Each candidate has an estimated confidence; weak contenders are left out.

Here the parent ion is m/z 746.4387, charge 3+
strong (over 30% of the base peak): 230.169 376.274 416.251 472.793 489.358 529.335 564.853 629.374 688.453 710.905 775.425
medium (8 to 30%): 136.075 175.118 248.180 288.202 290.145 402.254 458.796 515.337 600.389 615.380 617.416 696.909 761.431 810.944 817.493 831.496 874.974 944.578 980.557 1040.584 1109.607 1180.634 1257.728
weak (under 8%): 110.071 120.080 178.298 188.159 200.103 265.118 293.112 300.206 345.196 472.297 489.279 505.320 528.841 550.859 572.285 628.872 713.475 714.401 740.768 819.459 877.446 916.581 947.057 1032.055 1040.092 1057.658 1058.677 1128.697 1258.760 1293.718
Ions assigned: b7²⁺ (629.37), y1 (376.27), b9²⁺ (775.43), b4²⁺ (472.79), b5²⁺ (529.34), b3²⁺ (416.25), b6²⁺ (564.85), tag ion (230.17), y2 (489.36), y4 (688.45), b8²⁺ (710.91), y5 (817.49), y3 (617.42), b10²⁺ (810.94), y6 (980.56), b11²⁺ (874.97), y8 (1180.63), b4 (944.58), Imm-Y (136.08), y3-NH3 (600.39), y7 (1109.61), b3 (831.50), b5 (1057.66), b1 (345.20), b6 (1128.70), int EY (293.11), a4 (916.58), y12²⁺ (947.06), int AQ (200.10), int EY-CO (265.12), y9 (1293.72), int K[TMT6plex]EII (713.48)
Proposed peptides:
  [TMT6plex]-DK[TMT6plex]EIIAEYEAQIK[TMT6plex] (99%)
Modified residues: a TMT 6/10/11-plex tag on the N-terminus, a TMT 6/10/11-plex tag on K2 and a TMT 6/10/11-plex tag on K13 | Elemental formula: C93[13C]12H172N19[15N]3O30 | Calculated mass: 2236.2923 Da | Error: +0.9 ppm | Matched intensity: 75% | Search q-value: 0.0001 | Observed mass: 2236.294 Da | Order not shown by the fragments: K2-E3

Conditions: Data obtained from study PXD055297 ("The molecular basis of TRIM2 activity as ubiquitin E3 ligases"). The study covers Homo sapiens and Mus musculus. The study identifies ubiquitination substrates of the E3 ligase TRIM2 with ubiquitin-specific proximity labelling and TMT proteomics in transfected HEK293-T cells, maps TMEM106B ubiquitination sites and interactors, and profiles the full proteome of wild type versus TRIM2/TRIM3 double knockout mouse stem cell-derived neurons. Sample conditions: method: TMT isobaric labelling, high pH reversed-phase fractionation, nanoLC-MS/MS DDA; fraction: fraction 11. The peptides result from digestion with trypsin. These are HCD spectra.